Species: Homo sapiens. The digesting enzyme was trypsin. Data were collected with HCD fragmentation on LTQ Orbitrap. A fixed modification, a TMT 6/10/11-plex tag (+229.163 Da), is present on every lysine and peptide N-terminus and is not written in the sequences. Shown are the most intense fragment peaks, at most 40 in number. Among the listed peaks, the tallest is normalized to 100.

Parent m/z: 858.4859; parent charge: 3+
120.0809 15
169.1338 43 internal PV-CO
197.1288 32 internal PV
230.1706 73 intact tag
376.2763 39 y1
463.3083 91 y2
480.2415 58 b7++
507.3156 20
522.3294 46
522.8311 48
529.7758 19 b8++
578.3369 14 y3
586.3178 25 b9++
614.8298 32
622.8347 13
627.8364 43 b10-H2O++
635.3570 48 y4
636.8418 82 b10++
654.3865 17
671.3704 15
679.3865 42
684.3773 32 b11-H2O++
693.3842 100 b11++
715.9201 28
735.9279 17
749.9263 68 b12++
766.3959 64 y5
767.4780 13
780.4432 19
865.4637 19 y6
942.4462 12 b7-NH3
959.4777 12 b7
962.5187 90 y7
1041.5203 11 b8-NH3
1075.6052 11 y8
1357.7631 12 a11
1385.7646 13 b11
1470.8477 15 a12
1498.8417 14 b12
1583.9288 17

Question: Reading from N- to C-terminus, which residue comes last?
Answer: Lysine, i.e. K.

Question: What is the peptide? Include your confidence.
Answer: AGSNREDVLTLLLPVMGDSK
Match probability: 99%

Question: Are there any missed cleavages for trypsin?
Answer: The peptide has 1, after R5.

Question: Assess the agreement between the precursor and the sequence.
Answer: Using the theoretical m/z of 858.4839, one obtains an error of +2.3 ppm.

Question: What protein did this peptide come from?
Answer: 26S proteasome non-ATPase regulatory subunit 2 (PSMD2, Q13200), residues 490 to 509.